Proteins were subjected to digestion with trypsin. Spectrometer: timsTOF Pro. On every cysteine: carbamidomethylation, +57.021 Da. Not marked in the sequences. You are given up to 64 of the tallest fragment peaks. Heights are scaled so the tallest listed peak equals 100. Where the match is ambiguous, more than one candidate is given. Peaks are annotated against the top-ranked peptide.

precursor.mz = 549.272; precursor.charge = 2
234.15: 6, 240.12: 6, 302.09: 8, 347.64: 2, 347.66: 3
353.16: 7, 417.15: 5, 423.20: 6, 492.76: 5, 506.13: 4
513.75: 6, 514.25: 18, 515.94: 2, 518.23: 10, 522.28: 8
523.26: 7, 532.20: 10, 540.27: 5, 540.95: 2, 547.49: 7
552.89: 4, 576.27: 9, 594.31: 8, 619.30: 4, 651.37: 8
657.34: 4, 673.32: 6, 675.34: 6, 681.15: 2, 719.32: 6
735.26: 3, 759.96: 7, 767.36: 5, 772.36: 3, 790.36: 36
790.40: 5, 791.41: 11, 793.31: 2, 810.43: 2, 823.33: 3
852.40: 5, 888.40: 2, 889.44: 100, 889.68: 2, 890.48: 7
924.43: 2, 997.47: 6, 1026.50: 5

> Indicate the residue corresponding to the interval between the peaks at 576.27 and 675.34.
Observed difference: 99.07. Matching residue: valine (V). Residue mass: 99.07.

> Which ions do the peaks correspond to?
y5: 576.27
y6 +V: 675.34
y7 +D: 790.36
y8 +V: 889.44
y9 +H: 1026.50
y9++: 513.75
b4: 423.20
b5 +V: 522.28
y6-H2O: 657.34
y7-H2O: 772.36
b8-H2O: 790.40
p-H2O++: 540.27

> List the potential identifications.
AHVDVASQDR [99%]

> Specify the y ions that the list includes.
y5, y6, y7, y8 and y9.

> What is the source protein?
Secreted phosphoprotein 1 (GSONMT00021802001, A0A060X094, Oncorhynchus mykiss), residues 244 to 253 (not unique: other genes encoding it, 2).